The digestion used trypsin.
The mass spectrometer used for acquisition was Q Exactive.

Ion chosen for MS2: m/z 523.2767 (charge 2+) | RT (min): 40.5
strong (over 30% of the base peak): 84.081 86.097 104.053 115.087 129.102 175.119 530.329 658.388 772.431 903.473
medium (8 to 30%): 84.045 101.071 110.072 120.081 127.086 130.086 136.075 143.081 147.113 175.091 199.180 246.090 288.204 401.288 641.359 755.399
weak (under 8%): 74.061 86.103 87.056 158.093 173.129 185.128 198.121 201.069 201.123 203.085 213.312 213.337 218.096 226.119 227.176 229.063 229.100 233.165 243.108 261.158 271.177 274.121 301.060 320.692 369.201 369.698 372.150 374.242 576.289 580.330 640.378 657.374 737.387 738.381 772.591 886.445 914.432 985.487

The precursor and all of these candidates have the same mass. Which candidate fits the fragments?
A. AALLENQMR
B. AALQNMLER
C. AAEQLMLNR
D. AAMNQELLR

D fits best. Matching b and y ions: 3 for A, 3 for B, 3 for C and 9 for D.

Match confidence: 0.99
Marked peaks: Imm-E-H2O = 84.045, Imm-L/I = 86.097, Imm-N = 87.056, Imm-Q = 101.071, Imm-M = 104.053, a2 = 115.087, b2 = 143.081, y1-NH3 = 158.093, int(AM-CO) = 175.091, y1 = 175.119, int(LL-CO) = 199.180, int(AM) = 203.085, int(MN-CO) = 218.096, int(LL) = 227.176, int(NQ) = 243.108, int(MN) = 246.090, y2-NH3 = 271.177, b3 = 274.121, y2 = 288.204, y5-H2O^2 = 320.692, int(NQE) = 372.150, y3 = 401.288, y4 = 530.329, y5-H2O = 640.378, y5-NH3 = 641.359, y5 = 658.388, y6-NH3 = 755.399, y6 = 772.431, y7-NH3 = 886.445, y7 = 903.473